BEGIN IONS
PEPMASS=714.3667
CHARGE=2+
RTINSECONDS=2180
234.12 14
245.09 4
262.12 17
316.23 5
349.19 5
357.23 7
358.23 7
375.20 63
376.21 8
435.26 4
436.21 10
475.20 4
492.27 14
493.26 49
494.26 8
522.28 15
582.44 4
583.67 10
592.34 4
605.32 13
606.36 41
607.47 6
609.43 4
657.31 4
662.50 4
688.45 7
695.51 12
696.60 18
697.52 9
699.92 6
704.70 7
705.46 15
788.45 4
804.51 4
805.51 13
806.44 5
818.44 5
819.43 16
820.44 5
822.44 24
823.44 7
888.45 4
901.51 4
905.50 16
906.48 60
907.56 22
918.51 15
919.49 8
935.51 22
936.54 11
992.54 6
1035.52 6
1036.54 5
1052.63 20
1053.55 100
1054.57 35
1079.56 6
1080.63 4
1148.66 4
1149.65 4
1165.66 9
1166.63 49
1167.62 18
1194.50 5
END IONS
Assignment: NFLFSNVIGSN[Deamidated]SK
Estimated probability: 0.98
Other contenders: none close
Mods: deamidation on N11
Theoretical neutral mass: 1426.7092 Da
Precursor error: +6.7 ppm
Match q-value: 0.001
Organism: Mycobacterium tuberculosis
Order not fixed by the main ion series: N6-V7, S12-K13
Assignments:
y3: 349.19
y4: 436.21
y5: 493.26
y6: 606.36
y8: 819.43
y9: 906.48
y10: 1053.55
y11: 1166.63
y12(2+): 657.31
b2: 262.12
b3: 375.20
b4: 522.28
b5: 609.43
b7: 822.44
b8: 935.51
b9: 992.54
b10: 1079.56
b11: 1194.50
y5-H2O: 475.20
y7-NH3: 688.45
y9-H2O: 888.45
y10-H2O: 1035.52
y11-H2O: 1148.66
y11-NH3: 1149.65
b2-NH3: 245.09
b3-H2O: 357.23
b5-NH3: 592.34
b7-H2O: 804.51
b8-NH3: 918.51
y2 or a2: 234.12
b3+i: 376.21
y6+i: 607.47
y8+i: 820.44
b7+i: 823.44
y9+i: 907.56
b8-NH3+i: 919.49
b8+i: 936.54
y10+i: 1054.57
b10+i: 1080.63
y11+i: 1167.62

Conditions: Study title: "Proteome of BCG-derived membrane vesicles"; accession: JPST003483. Sample source (organism): Mycobacterium tuberculosis variant bovis BCG. The sample: strain: BCG; material: membrane vesicles; extract: SDS-PAGE in-gel tryptic digest. Enzyme used for proteolysis: trypsin. For these measurements the instrument was LTQ Orbitrap Velos Pro. Fragment tolerance: 0.5 m/z.